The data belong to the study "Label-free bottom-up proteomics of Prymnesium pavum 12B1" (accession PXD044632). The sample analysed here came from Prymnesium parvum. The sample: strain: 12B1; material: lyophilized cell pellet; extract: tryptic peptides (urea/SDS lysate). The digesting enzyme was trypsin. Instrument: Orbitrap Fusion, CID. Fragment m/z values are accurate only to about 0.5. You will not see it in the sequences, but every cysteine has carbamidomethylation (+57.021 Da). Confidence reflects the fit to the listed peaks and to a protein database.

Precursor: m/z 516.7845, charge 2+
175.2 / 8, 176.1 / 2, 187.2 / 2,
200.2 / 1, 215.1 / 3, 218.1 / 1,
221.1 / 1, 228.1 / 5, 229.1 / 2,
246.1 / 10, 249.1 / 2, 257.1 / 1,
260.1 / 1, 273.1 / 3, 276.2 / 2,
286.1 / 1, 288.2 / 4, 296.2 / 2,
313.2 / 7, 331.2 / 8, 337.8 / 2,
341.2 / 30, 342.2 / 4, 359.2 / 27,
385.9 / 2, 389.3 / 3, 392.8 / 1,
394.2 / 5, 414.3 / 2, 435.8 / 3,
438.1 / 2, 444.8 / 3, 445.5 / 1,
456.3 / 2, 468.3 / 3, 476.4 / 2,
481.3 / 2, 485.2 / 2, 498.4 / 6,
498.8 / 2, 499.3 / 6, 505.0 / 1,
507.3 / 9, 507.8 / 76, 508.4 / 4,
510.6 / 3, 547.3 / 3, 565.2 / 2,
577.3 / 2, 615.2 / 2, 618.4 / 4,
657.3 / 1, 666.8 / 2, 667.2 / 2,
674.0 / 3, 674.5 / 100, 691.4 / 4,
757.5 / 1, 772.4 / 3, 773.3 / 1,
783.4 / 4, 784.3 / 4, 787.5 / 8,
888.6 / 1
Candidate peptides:
1. SGTLPSTLTR - confident
Chemical formula: C43H77N13O16
Monoisotopic mass: 1031.5611 Da
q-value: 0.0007
Protein's organism: Prymnesium parvum
Marked peaks:
175.2 / 8 "y1", 176.1 / 2 "?", 187.2 / 2 "?",
200.2 / 1 "?", 215.1 / 3 "?", 218.1 / 1 "?",
221.1 / 1 "?", 228.1 / 5 "b3-H2O", 229.1 / 2 "?",
246.1 / 10 "b3", 249.1 / 2 "?", 257.1 / 1 "?",
260.1 / 1 "?", 273.1 / 3 "?", 276.2 / 2 "y2",
286.1 / 1 "?", 288.2 / 4 "?", 296.2 / 2 "?",
313.2 / 7 "?", 331.2 / 8 "a4", 337.8 / 2 "?",
341.2 / 30 "b4-H2O", 342.2 / 4 "?", 359.2 / 27 "b4",
385.9 / 2 "?", 389.3 / 3 "y3", 392.8 / 1 "?",
394.2 / 5 "?", 414.3 / 2 "?", 435.8 / 3 "?",
438.1 / 2 "?", 444.8 / 3 "y8++", 445.5 / 1 "?",
456.3 / 2 "b5", 468.3 / 3 "?", 476.4 / 2 "?",
481.3 / 2 "?", 485.2 / 2 "?", 498.4 / 6 "?",
498.8 / 2 "?", 499.3 / 6 "?", 505.0 / 1 "?",
507.3 / 9 "?", 507.8 / 76 "parent-H2O++", 508.4 / 4 "?",
510.6 / 3 "?", 547.3 / 3 "?", 565.2 / 2 "?",
577.3 / 2 "?", 615.2 / 2 "?", 618.4 / 4 "?",
657.3 / 1 "?", 666.8 / 2 "?", 667.2 / 2 "?",
674.0 / 3 "?", 674.5 / 100 "y6", 691.4 / 4 "?",
757.5 / 1 "?", 772.4 / 3 "?", 773.3 / 1 "?",
783.4 / 4 "?", 784.3 / 4 "?", 787.5 / 8 "y7",
888.6 / 1 "?"